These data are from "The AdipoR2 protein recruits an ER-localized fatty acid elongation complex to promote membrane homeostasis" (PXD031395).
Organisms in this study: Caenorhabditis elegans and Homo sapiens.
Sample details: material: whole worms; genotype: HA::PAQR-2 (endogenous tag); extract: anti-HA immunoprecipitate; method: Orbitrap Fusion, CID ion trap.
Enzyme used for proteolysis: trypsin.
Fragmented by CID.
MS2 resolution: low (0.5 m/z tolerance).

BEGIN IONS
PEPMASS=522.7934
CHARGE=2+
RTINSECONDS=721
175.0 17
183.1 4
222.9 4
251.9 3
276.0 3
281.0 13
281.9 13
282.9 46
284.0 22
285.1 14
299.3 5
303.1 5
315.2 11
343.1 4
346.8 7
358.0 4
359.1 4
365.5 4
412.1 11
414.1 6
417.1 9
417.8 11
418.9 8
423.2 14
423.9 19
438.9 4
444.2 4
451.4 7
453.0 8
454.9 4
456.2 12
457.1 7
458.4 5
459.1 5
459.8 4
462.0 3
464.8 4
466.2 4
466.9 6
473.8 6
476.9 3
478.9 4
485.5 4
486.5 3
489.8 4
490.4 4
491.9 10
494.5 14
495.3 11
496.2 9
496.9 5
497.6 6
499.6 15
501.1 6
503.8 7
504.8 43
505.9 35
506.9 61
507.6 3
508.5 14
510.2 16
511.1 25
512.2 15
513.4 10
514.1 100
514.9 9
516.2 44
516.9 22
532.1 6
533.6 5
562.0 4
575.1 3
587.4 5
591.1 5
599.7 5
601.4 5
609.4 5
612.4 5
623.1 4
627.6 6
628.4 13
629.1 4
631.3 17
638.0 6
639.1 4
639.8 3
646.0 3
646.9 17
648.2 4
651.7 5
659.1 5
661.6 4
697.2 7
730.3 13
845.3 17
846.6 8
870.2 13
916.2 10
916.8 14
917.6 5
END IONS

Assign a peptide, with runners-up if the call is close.
KADVDVNKR (confident, 99%)

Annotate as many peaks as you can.
175.0 y1; 183.1 b2-17; 303.1 y2; 315.2 b3; 414.1 b4; 417.1 y3; 423.2 y7^2; 511.1 b5-18; 516.2 y4; 628.4 b6; 631.3 y5; 730.3 y6; 845.3 y7; 870.2 b8; 916.2 y8

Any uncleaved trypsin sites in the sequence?
The count is 2, after K1 and K8.

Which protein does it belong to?
Small ribosomal subunit protein uS13 (rps-18, O18240, Caenorhabditis elegans), residues 47 to 55.

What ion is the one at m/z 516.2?
m/z: 516.2 | Ion: y4 | Description: the last 4 residues (VNKR), charge 1+

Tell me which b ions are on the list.
b3, b4, b6 and b8.